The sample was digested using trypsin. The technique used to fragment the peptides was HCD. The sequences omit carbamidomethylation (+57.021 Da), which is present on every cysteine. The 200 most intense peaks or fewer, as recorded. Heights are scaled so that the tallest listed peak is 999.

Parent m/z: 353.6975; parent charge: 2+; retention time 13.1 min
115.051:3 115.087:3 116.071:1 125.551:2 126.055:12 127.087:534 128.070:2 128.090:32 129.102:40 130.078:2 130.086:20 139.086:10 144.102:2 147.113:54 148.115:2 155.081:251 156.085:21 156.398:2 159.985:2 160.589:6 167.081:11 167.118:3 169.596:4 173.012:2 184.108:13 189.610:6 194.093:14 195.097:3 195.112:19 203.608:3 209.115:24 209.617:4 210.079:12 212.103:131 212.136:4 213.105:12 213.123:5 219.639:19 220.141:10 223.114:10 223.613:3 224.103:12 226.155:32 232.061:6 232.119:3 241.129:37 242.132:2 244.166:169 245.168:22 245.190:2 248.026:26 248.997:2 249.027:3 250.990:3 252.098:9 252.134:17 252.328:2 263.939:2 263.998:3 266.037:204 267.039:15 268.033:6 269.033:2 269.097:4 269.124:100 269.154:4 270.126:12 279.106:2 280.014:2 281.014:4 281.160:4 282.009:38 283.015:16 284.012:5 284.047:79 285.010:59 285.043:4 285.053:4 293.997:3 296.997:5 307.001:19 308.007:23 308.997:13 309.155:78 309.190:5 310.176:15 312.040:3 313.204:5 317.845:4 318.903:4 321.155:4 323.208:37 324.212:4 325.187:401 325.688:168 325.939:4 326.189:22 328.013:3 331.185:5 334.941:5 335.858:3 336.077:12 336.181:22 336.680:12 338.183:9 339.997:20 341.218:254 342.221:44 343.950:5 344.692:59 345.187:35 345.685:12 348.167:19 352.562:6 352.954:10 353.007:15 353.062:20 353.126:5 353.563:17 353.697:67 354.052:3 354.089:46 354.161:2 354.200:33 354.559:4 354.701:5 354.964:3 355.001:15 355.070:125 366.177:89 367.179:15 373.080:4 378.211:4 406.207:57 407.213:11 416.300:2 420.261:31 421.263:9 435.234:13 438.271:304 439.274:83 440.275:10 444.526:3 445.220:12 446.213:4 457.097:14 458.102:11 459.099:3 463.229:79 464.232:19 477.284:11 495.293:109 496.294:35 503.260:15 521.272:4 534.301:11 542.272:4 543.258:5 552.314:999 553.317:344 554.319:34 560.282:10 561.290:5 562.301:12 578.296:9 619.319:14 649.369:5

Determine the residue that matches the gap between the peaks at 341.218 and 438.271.
The observed gap, 97.053, agrees with the residue mass of proline (P), 97.053.

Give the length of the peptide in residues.
The peptide is 8 residues long.

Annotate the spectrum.
115.051 → GG internal
127.087 → a2
128.090 → a2 13C
129.102 → y1-18
130.086 → y1-17
147.113 → y1
148.115 → y1 13C
155.081 → b2
156.085 → b2 13C
167.118 → PP-28 internal
184.108 → a3
194.093 → b3-18
195.097 → b3-18 13C
195.112 → PP internal
212.103 → b3
213.105 → b3 13C
219.639 → y4^2
220.141 → y4^2 13C
226.155 → y2-18
241.129 → a4
242.132 → a4 13C
244.166 → y2
245.168 → y2 13C
252.134 → GPP internal
269.124 → b4
270.126 → b4 13C
309.155 → PGGP internal
323.208 → y3-18
324.212 → y3-18 13C
325.187 → y7^2
325.688 → y7^2 13C
326.189 → y7^2 13C2
338.183 → a5
341.218 → y3
342.221 → y3 13C
344.692 → parent-18^2
345.187 → parent-17^2
345.685 → parent-17^2 13C
348.167 → b5-18
353.697 → parent^2
366.177 → b5
367.179 → b5 13C
406.207 → PGGPP internal
407.213 → PGGPP internal 13C
420.261 → y4-18
421.263 → y4-18 13C
435.234 → a6
438.271 → y4
439.274 → y4 13C
440.275 → y4 13C2
445.220 → b6-18
463.229 → b6
464.232 → b6 13C
495.293 → y5
496.294 → y5 13C
503.260 → PGGPPP internal
542.272 → b7-18
552.314 → y6
553.317 → y6 13C
554.319 → y6 13C2
560.282 → b7
561.290 → b7 13C
649.369 → y7

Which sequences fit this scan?
GPGGPPPK (0.99)

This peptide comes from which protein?
Gastrokine-1 (GKN1, Q9NS71), residues 110 to 117.